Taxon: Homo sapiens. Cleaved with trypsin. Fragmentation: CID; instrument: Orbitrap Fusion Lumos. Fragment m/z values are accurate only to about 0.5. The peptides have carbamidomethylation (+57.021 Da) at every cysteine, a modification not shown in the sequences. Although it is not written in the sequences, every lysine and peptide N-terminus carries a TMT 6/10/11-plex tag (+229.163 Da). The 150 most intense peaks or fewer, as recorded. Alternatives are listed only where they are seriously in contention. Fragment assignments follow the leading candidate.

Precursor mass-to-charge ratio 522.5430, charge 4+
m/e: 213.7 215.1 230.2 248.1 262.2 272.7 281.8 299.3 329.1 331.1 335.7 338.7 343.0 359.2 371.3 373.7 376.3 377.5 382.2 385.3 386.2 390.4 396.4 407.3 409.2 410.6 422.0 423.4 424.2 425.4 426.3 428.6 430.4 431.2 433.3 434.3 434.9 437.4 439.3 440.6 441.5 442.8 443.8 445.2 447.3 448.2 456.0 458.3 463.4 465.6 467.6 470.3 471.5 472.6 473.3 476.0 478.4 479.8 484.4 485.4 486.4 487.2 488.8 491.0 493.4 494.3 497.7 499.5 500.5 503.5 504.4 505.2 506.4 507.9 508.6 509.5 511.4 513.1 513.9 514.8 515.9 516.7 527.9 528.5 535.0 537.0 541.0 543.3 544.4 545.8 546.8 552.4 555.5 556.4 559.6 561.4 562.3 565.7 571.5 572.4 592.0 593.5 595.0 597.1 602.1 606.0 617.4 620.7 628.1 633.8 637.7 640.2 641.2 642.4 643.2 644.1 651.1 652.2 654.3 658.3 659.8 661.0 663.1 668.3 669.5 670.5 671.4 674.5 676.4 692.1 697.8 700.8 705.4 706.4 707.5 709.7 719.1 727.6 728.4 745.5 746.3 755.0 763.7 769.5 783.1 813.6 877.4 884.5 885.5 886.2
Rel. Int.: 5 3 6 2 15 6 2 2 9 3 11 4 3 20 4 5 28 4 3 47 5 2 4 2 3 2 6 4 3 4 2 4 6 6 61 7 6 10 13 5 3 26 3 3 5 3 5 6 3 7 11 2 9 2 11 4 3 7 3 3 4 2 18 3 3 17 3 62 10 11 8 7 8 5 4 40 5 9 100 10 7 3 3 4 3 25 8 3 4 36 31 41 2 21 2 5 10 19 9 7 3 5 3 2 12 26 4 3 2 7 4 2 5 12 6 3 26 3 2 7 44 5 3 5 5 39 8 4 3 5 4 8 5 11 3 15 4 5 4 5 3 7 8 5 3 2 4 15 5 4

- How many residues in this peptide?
  15 residues.

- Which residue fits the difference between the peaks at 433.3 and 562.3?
  With a residue mass of 129.0, glutamate (E) matches the gap of 129.0.

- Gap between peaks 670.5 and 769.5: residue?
  Spacing 99.0 -> valine (V), residue mass 99.1.

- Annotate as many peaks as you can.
  376.3 (y1 +K), 433.3 (y2 +G), 562.3 (y3 +E), 676.4 (y4 +N), 877.4 (y6 +NS), 439.3 (y6++), 488.8 (y7++ +V), 545.8 (y8++ +N), 659.8 (y10++ +DL), 709.7 (y11++ +V), 329.1 (b1 +V), 670.5 (b4 +PPF), 769.5 (b5 +V), 884.5 (b6 +D), 499.5 (b7++ +L), 556.4 (b8++ +N), 606.0 (b9++ +V), 706.4 (b11++ +NS), 359.2 (y1-NH3), 642.4 (a4), 763.7 (b12++ or y5), 434.3 (y2 M+1), 671.4 (b4 M+1), 885.5 (b6 M+1)

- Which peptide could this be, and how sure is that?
  VPPFVDLNVNSNEGK (near certain)

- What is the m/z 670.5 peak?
  Assignment for m/z 670.5: b4, i.e. the first 4 residues (VPPF), charge 1+.

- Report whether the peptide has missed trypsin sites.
  Missed sites: 0.